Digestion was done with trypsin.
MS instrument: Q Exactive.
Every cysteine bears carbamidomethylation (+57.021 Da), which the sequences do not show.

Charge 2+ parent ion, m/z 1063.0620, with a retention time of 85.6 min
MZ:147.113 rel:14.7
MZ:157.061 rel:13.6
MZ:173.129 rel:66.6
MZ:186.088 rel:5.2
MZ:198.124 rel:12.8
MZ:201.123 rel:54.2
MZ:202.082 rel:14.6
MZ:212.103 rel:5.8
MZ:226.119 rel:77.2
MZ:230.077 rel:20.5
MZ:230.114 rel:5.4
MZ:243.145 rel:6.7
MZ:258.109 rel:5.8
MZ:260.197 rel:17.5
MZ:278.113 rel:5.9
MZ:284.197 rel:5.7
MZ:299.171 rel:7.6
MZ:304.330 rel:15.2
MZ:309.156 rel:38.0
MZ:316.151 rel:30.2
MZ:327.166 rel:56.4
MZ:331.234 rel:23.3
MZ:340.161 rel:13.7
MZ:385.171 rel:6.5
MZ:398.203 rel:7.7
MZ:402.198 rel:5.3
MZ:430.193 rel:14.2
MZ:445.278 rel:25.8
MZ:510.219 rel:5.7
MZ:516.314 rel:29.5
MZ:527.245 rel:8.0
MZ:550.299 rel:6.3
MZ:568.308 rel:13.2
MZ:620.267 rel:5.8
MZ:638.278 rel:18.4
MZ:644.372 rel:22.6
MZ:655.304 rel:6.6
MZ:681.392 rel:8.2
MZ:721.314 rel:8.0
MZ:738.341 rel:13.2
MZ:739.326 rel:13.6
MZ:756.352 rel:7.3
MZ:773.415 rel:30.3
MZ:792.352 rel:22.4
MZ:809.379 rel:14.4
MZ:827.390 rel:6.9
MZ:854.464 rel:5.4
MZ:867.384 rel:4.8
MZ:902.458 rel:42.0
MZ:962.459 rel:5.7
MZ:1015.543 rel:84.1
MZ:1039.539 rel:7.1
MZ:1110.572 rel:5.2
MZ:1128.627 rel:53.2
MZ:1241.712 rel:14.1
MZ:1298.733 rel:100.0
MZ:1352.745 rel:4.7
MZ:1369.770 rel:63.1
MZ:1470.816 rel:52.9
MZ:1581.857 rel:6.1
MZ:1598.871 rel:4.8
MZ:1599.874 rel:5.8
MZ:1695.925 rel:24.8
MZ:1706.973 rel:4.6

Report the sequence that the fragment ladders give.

The precursor m/z of 1063.0620 at charge 2+ translates to a neutral mass of 2124.109 Da.

We read the y series from the C-terminus, starting from water plus a proton (19.018):
y1 147.113: +128.095 = K
y2 260.197: +113.084 = L/I
y3 331.234: +71.037 = A
y4 445.278: +114.044 = N
y5 516.314: +71.036 = A
y6 644.372: +128.058 = Q
y7 773.415: +129.043 = E
y8 902.458: +129.043 = E
y9 1015.543: +113.085 = L/I
y10 1128.627: +113.084 = L/I
y11 1241.712: +113.085 = L/I
y12 1298.733: +57.021 = G
y13 1369.770: +71.037 = A
y14 1470.816: +101.046 = T
y15 1598.871: +128.055 = Q
y16 1695.925: +97.054 = P
MH+ exceeds the last y ion by 429.19, corresponding to residues left unassigned

Beginning at a proton (1.007), read the b ions from the N-terminus:
b2 201.123: +200.116 = tentatively L/I + S, or T + V, order unknown
b3 316.151: +115.028 = D
b4 430.193: +114.042 = N
b5 527.245: +97.052 = P
b6 655.304: +128.059 = Q
b7 756.352: +101.048 = T
b8 827.390: +71.038 = A
b? 1110.572: +283.182 = residues left unassigned

These steps get as far as <gap 200.116>DNPQTAGLLLEEQANALK, leaving the gaps open. I and L are not distinguished.

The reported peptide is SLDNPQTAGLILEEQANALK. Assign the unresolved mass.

200.116 = SL (calculated 200.116)
Its calculated mass is 2124.106 Da, and the precursor gives 2124.109.

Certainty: 99%
Ions assigned:
y1 147.113
a2 173.129
AN internal 186.088
PQ-CO internal 198.124
b2 201.123
DN-CO internal 202.082
NP internal 212.103
PQ internal 226.119
DN internal 230.077
QT internal 230.114
EQ internal 258.109
y2 260.197
GLI internal 284.197
NAL internal 299.171
PQT-H2O internal 309.156
b3 316.151
PQT internal 327.166
y3 331.234
NPQ internal 340.161
PQTA internal 398.203
a4 402.198
b4 430.193
y4 445.278
b5-NH3 510.219
y5 516.314
b5 527.245
PQTAGL internal 568.308
b6-NH3 638.278
y6 644.372
b6 655.304
b7-H2O 738.341
b7-NH3 739.326
b7 756.352
y7 773.415
b8-H2O 809.379
b8 827.390
b9-NH3 867.384
y8 902.458
y9 1015.543
b11 1110.572
y10 1128.627
y11 1241.712
y12 1298.733
y13-NH3 1352.745
y13 1369.770
y14 1470.816
y15-NH3 1581.857
y15 1598.871
y15 13C 1599.874
y16 1695.925